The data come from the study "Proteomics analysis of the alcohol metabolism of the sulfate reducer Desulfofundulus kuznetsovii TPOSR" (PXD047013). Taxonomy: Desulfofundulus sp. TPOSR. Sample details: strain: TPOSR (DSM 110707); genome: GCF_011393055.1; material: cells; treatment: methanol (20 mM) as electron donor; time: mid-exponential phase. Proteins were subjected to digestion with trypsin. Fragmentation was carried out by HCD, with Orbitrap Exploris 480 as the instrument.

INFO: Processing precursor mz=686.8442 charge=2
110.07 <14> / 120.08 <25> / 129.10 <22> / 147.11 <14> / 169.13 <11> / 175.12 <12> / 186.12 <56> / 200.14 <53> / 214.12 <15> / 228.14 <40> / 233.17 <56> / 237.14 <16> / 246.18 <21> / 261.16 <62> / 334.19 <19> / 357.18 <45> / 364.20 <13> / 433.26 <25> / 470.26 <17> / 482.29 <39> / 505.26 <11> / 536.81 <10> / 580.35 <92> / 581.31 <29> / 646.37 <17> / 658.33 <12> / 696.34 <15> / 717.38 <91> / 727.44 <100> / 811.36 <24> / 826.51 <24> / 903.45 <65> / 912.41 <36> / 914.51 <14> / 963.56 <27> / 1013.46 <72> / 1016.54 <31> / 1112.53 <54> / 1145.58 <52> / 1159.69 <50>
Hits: {"LFVTTDDGSYVR": "very high"}
Elemental formula: C61H93N15O21
Precursor mass error: +5.0 ppm
Share of listed intensity explained: 27%
Backbone bonds with an ion: 7 of 11
Peak annotations:
1013.46: y9
261.16: b2
233.17: a2
1112.53: y10
912.41: y8
581.31: y5
120.08: immonium F
811.36: y7
696.34: y6
175.12: y1